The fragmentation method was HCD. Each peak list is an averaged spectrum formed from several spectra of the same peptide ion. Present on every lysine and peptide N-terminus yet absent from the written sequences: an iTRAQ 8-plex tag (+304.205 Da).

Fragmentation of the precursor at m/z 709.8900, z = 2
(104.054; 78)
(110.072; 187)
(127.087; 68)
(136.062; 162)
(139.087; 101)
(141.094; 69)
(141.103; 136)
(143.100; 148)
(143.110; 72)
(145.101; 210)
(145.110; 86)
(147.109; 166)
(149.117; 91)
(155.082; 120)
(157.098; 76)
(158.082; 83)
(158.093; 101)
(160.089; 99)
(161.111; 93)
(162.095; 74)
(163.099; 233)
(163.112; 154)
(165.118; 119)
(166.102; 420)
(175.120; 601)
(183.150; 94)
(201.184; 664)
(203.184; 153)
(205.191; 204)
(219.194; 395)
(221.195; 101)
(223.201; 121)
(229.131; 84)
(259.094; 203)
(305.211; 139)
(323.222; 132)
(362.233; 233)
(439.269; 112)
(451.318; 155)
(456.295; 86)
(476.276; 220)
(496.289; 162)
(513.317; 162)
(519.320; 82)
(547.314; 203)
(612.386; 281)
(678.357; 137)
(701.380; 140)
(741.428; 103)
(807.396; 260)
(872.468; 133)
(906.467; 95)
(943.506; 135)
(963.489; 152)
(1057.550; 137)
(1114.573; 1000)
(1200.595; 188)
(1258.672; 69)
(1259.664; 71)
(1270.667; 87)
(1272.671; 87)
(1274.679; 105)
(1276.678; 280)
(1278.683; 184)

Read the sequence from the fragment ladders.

Given a precursor m/z of 709.8900 and a charge of 2+, the neutral mass equals 1417.765 Da.

y series read C-terminus first; origin at water plus a proton (19.018):
y1 175.120: +156.102 = R
y? 456.295: +281.175 = a gap, left open
y? 513.317: +57.022 = G
y? 612.386: +99.069 = V
y? 741.428: +129.042 = E
y? 872.468: +131.040 = M
y? 943.506: +71.038 = A
y? 1057.550: +114.044 = N
Delta mass, final y ion to intact peptide (MH+): 361.22 = G with the terminal +304.21

Beginning at a proton (1.007), read the b ions from the N-terminus:
b1 362.233: +361.226 = G with the terminal +304.21
b2 476.276: +114.043 = N
b3 547.314: +71.038 = A
b4 678.357: +131.043 = M
b5 807.396: +129.039 = E
b6 906.467: +99.071 = V
b7 963.489: +57.022 = G

These steps get as far as GNAMEVG<gap 281.175>R, leaving the gaps open.

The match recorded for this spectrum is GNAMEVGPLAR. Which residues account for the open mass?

- PLA: calculated 281.174, observed 281.175
Total: 1417.765 Da calculated, 1417.765 Da from the precursor.

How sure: 0.99
Annotated peaks: y1 = 175.120, y4 = 456.295, y5 = 513.317, y6 = 612.386, y7 = 741.428, y8 = 872.468, y9 = 943.506, y10 = 1057.550, b1 = 362.233, b2 = 476.276, b3 = 547.314, b4 = 678.357, b5 = 807.396, b6 = 906.467, b7 = 963.489, y1-NH3 = 158.093, y2-NH3 = 229.131, y4-NH3 = 439.269, y5-NH3 = 496.289, a3 = 519.320, parent-NH3^2 = 701.380, immonium M = 104.054, intact tag = 305.211